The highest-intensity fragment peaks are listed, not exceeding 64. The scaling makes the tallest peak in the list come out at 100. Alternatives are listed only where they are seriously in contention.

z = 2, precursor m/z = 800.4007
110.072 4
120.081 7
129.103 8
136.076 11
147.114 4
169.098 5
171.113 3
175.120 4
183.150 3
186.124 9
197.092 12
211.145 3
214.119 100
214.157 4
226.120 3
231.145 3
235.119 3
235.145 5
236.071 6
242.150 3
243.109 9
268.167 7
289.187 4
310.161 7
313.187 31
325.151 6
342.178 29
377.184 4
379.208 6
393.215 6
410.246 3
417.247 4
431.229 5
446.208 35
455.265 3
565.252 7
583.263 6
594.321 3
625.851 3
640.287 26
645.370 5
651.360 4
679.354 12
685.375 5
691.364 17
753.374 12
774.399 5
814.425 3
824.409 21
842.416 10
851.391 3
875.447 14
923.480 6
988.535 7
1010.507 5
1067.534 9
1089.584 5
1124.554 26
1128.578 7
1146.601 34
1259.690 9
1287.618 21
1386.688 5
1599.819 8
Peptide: VNVYGGSVAIGHPLGC[Carbamidomethyl]
Estimated probability: 99%
PTMs: carbamidomethylation on C16; Molecular formula: C70H110N20O21S; Calculated mass: 1598.7875 Da; Error: -0.4 ppm; Explained intensity: 57%; Bond coverage: 12 of 15; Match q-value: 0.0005; Taxon: Sordaria macrospora; Observed mass: 1598.787 Da; Termini: one end was not made by the enzyme; Stretches of unproven order: V1-N2, P13-L14, G15-C16
Annotation:
110.072 4 Imm-H
120.081 7 unknown
129.103 8 unknown
136.076 11 Imm-Y
147.114 4 unknown
169.098 5 unknown
171.113 3 internal VA
175.120 4 unknown
183.150 3 internal PL-CO
186.124 9 a2+
197.092 12 b2-NH3+
211.145 3 internal PL
214.119 100 b2+
214.157 4 unknown
226.120 3 unknown
231.145 3 unknown
235.119 3 internal HP
235.145 5 unknown
236.071 6 y2+
242.150 3 internal AIG
243.109 9 unknown
268.167 7 internal PLG
289.187 4 unknown
310.161 7 unknown
313.187 31 b3+
325.151 6 unknown
342.178 29 unknown
377.184 4 internal NVY
379.208 6 internal AIGH
393.215 6 unknown
410.246 3 unknown
417.247 4 unknown
431.229 5 unknown
446.208 35 y4+
455.265 3 unknown
565.252 7 unknown
583.263 6 y5+
594.321 3 unknown
625.851 3 unknown
640.287 26 y6+
645.370 5 unknown
651.360 4 unknown
679.354 12 unknown
685.375 5 unknown
691.364 17 unknown
753.374 12 y7+
774.399 5 unknown
814.425 3 unknown
824.409 21 y8+
842.416 10 unknown
851.391 3 unknown
875.447 14 unknown
923.480 6 y9+
988.535 7 unknown
1010.507 5 y10+
1067.534 9 y11+
1089.584 5 unknown
1124.554 26 y12+
1128.578 7 unknown
1146.601 34 unknown
1259.690 9 unknown
1287.618 21 y13+
1386.688 5 y14+
1599.819 8 unknown

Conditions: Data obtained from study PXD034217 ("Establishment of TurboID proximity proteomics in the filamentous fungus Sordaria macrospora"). Sampled organism(s): Sordaria macrospora. Experimental condition: material: mycelium; medium: Sordaria Westergaard's medium with 50 nM biotin and 40 mg/L arginine; time: 4 days growth; treatment: biotin boost 10 µM, 30 min; extract: biotin affinity purification (Strep-Tactin). Proteolysis: trypsin. Spectra from Q Exactive HF. Processing: isotope clusters collapsed and converted to charge 1; other peaks left as measured.